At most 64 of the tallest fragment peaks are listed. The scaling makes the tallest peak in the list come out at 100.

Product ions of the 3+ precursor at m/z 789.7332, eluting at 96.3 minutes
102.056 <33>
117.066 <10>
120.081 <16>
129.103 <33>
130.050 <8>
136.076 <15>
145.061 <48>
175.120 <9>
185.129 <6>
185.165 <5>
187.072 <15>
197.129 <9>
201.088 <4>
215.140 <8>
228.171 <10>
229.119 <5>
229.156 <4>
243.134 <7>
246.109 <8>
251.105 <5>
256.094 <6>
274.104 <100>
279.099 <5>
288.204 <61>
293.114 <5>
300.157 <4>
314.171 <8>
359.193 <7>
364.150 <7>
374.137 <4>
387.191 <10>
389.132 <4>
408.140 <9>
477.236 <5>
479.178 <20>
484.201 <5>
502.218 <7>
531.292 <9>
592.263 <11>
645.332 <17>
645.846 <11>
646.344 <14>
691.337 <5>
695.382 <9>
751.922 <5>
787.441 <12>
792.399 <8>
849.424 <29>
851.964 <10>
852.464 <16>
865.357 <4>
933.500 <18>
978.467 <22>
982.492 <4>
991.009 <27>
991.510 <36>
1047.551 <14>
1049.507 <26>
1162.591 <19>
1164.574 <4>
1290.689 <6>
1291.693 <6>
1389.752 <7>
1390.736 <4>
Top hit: SGEIDYEAIVKLAEGFNGADLR - very high
PTMs: none | Explained intensity: 89% | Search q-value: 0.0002 | Order not shown by the fragments: S1-G2, G18-D20
Fragment matches:
102.056 <33> (imm(E))
117.066 <10> (a2)
120.081 <16> (imm(F))
129.103 <33> (n/a)
130.050 <8> (n/a)
136.076 <15> (imm(Y))
145.061 <48> (b2)
175.120 <9> (y1)
185.129 <6> (AI internal)
185.165 <5> (n/a)
187.072 <15> (GE internal)
197.129 <9> (n/a)
201.088 <4> (EA internal)
215.140 <8> (EI-CO internal)
228.171 <10> (VK internal)
229.119 <5> (ID internal)
229.156 <4> (n/a)
243.134 <7> (EI internal)
246.109 <8> (a3)
251.105 <5> (DY-CO internal)
256.094 <6> (b3-H2O)
274.104 <100> (b3)
279.099 <5> (DY internal)
288.204 <61> (y2)
293.114 <5> (YE internal)
300.157 <4> (GEI internal)
314.171 <8> (EAI internal)
359.193 <7> (a4)
364.150 <7> (YEA internal)
374.137 <4> (n/a)
387.191 <10> (b4)
389.132 <4> (n/a)
408.140 <9> (DYE internal)
477.236 <5> (YEAI internal)
479.178 <20> (DYEA internal)
484.201 <5> (b5-H2O)
502.218 <7> (b5)
531.292 <9> (y5)
592.263 <11> (n/a)
645.332 <17> (y6)
645.846 <11> (y12^2+)
646.344 <14> (y12^2+ M+1)
691.337 <5> (n/a)
695.382 <9> (y13^2+)
751.922 <5> (y14^2+)
787.441 <12> (y15^2+)
792.399 <8> (y7)
849.424 <29> (y8)
851.964 <10> (y16^2+)
852.464 <16> (y16^2+ M+1)
865.357 <4> (b8)
933.500 <18> (y17^2+)
978.467 <22> (y9)
982.492 <4> (y18-NH3^2+)
991.009 <27> (y18^2+)
991.510 <36> (y18^2+ M+1)
1047.551 <14> (y19^2+)
1049.507 <26> (y10)
1162.591 <19> (y11)
1164.574 <4> (n/a)
1290.689 <6> (y12)
1291.693 <6> (y12 M+1)
1389.752 <7> (n/a)
1390.736 <4> (n/a)

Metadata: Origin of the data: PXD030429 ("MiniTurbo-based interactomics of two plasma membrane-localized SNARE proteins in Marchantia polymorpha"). Organism: Marchantia polymorpha. Streptavidin or Myc-Trap pulldown, on-bead trypsin digestion, stage-tip desalting; nanoLC C18 (EASY-nLC) coupled to Q Exactive (Plus), DDA Top10/Top15 HCD. Protease for the digest: trypsin. Tandem mass spectra were obtained on Q Exactive by means of HCD fragmentation.